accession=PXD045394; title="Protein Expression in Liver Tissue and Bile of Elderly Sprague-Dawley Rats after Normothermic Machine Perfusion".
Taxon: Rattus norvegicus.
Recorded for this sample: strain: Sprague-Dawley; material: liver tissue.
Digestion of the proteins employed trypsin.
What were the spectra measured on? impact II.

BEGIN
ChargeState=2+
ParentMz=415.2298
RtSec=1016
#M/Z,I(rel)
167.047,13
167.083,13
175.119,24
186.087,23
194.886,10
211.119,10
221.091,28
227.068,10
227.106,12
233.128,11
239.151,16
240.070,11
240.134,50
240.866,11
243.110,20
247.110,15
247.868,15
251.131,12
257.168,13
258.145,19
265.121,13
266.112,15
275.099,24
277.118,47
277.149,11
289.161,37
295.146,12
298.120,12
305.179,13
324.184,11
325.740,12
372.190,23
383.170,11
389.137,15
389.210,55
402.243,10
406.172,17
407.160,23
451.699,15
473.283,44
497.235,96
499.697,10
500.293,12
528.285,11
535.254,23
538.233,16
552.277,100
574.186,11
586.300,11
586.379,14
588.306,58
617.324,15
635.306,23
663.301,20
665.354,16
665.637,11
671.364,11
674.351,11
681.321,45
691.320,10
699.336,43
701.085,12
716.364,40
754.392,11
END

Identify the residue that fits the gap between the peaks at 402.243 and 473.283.
The residue mass of alanine (A) is 71.037, which matches the gap of 71.040.

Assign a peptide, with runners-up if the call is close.
IQDAINR
Estimated confidence: 99%

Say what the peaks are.
175.119 [y1] | 289.161 [y2] | 402.243 [y3] | 473.283 [y4] | 588.306 [y5] | 699.336 [y6-17] | 716.364 [y6]